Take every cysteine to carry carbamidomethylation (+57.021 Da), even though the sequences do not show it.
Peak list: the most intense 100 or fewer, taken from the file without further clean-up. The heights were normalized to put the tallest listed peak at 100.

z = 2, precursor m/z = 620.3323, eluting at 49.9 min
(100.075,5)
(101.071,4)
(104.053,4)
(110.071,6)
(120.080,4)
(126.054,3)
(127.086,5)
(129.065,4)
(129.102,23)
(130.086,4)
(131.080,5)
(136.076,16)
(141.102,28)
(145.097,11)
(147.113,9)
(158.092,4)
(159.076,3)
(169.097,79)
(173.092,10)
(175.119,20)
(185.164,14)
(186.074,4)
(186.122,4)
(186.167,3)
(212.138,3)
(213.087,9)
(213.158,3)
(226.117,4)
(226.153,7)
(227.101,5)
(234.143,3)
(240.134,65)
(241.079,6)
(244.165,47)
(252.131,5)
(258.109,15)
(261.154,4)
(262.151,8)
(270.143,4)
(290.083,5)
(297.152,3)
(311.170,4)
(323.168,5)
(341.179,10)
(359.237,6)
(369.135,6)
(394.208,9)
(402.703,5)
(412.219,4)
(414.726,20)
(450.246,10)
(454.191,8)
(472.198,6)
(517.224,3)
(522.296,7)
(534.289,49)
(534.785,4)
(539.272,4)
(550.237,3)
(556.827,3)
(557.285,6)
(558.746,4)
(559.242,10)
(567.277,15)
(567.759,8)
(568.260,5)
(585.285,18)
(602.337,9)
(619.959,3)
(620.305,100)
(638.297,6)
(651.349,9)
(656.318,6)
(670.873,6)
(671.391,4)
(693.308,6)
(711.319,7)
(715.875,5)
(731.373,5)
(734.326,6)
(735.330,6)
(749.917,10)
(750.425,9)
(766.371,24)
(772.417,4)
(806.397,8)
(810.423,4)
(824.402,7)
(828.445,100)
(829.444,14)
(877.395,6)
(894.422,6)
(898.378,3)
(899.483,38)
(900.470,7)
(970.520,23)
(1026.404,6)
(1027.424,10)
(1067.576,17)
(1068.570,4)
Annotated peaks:
147.113 → y1
244.165 → y2
828.445 → y8
414.726 → y8++
899.483 → y9
450.246 → y9++
970.520 → y10
1067.576 → y11
534.289 → y11++
173.092 → b2
270.143 → b3
341.179 → b4
412.219 → b5
129.102 → y1-H2O
130.086 → y1-NH3
226.153 → y2-H2O
252.131 → b3-H2O
323.168 → b4-H2O
394.208 → b5-H2O
145.097 → a2
240.134 → PAA internal
585.285 → PESGTI internal
829.444 → y8 isotope
1068.570 → y11 isotope
Candidates:
* ATPAAPESGTIPK | high
Elemental formula: C54H90N14O19 | Precursor mass error: -0.5 ppm | Explained intensity: 43% | Bond coverage: 6 of 12 | Specificity: one end was not made by the enzyme | Order not shown by the fragments: A1-T2, P6-I11

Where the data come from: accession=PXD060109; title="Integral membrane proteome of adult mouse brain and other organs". This one is from Mus musculus. Conditions of this sample: genotype: wild type; material: spleen; extract: integral membrane fraction (carbonate-extracted); time: adult. The protease used was trypsin.